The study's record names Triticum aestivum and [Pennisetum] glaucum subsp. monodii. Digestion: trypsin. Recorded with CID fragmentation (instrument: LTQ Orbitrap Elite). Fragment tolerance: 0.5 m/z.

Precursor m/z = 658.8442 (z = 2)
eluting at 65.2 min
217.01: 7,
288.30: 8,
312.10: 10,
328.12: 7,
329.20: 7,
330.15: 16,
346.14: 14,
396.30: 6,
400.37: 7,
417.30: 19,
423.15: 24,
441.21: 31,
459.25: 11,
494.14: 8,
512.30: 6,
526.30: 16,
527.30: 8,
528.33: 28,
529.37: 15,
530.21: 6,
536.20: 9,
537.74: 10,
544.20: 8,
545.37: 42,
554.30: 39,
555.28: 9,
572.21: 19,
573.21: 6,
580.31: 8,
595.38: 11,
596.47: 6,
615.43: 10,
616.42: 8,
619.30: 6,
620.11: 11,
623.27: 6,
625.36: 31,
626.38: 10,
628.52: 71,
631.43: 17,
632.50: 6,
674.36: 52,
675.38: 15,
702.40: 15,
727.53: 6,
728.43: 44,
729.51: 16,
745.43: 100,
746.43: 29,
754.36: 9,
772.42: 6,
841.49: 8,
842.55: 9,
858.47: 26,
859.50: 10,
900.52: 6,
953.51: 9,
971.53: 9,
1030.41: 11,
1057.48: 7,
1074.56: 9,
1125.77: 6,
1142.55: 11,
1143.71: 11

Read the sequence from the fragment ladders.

Neutral precursor mass: 1315.674 Da, from m/z 658.8442 at charge 2+.

The y-ion series, read from the C-terminus, with a start of 19.018 (water plus a proton):
y? 346.14: +327.12 = a gap of unknown composition
y? 417.30: +71.16 = A
y? 545.37: +128.07 = K/Q
y? 674.36: +128.99 = E
y? 745.43: +71.07 = A
y? 858.47: +113.04 = L/I
y? 1074.56: +216.09 = a mass that would fit C + L/I, or D + T, or E + S
Taking the last y ion from MH+ leaves 242.12 = a mass that would fit E + L/I, or K/Q + N

The b ladder begins at 1.007 (a proton) and is read from the N-terminus:
b? 330.15: +329.14 = a gap of unknown composition
b? 459.25: +129.10 = E
b? 572.21: +112.96 = L/I
b? 772.42: +200.21 = a mass that would fit A + E, or C + P, or L/I + S, or T + V
b? 900.52: +128.10 = K/Q
b? 971.53: +71.01 = A
b? 1142.55: +171.02 = a mass that would fit G + N
Spacing between the final b ion and MH+ minus water: 156.12 = R

Given the precursor mass, the b ion at 330.15 and the y ion at 1074.56 break bonds that are 87.02 apart: S

These singly charged ions give only part of the sequence: [242.12 Da]SELAE(K/Q)A[171.02 Da]R. L = Leu or Ile.

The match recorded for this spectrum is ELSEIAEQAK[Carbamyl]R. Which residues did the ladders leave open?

242.12 Da is EL, whose residues add up to 242.127.
171.02 Da is K[Carbamyl], whose residues add up to 171.101.
Its calculated mass is 1315.673 Da, and the precursor gives 1315.674.

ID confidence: 90%
Fragment ions: 312.10 b3-H2O | 328.12 y2-H2O | 329.20 y2-NH3 | 330.15 b3 | 346.14 y2 | 400.37 y3-NH3 | 417.30 y3 | 441.21 b4-H2O | 459.25 b4 | 528.33 y4-NH3 | 537.74 y9²⁺ | 545.37 y4 | 554.30 b5-H2O | 555.28 b5-H2O iso1 | 572.21 b5 | 573.21 b5 iso1 | 625.36 b6-H2O | 626.38 b6-H2O iso1 | 674.36 y5 | 675.38 y5 iso1 | 727.53 y6-H2O | 745.43 y6 | 746.43 y6 iso1 | 754.36 b7-H2O | 772.42 b7 | 841.49 y7-NH3 | 858.47 y7 | 859.50 y7 iso1 | 900.52 b8 | 953.51 b9-H2O | 971.53 b9 | 1057.48 y9-NH3 | 1074.56 y9 | 1142.55 b10